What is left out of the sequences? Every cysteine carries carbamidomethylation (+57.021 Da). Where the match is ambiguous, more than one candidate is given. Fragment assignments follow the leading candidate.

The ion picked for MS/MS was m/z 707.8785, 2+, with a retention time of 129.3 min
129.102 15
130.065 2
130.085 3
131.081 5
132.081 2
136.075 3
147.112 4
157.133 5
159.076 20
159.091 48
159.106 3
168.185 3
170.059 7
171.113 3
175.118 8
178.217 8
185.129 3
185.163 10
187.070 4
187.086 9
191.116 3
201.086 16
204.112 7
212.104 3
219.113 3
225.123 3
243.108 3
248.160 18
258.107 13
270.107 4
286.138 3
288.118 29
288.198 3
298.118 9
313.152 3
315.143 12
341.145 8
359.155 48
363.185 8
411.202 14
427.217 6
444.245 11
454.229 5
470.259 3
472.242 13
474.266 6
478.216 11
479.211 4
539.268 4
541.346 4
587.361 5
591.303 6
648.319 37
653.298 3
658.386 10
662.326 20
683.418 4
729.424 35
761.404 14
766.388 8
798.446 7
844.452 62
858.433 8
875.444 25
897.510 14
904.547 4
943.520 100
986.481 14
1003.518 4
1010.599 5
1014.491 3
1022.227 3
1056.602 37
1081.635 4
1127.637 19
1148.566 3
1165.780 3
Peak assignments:
y1: 175.118
y4: 474.266
y6: 658.386
y7: 729.424
y8: 844.452
y9: 943.520
y10: 1056.602
y11: 1127.637
b2: 159.076
b3: 288.118
b4: 359.155
b5: 472.242
b3-H2O: 270.107
b4-H2O: 341.145
b5-H2O: 454.229
a2: 131.081
a5: 444.245
internal-AI-CO: 157.133
internal-AI: 185.129
internal-GE: 187.070
internal-EA: 201.086
internal-GEA: 258.107
internal-VDA: 286.138
Best candidate: TGEAIVDAALS(+27.99)ALR [0.85]
Mods: formylation on S11
Molecular formula: C60H103N17O22
Theoretical neutral mass: 1413.7464 Da
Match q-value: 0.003
Stretches of unproven order: T1-G2, A9-L10, S11-L13

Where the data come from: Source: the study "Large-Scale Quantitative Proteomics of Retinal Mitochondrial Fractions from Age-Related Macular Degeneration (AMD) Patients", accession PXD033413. Origin (species): Homo sapiens. Sample details: material: retinal pigment epithelium, organelle-enriched fraction; clinical group: no AMD (Minnesota Grading System stage 1). Digested with trypsin. Instrument: Orbitrap Fusion Lumos.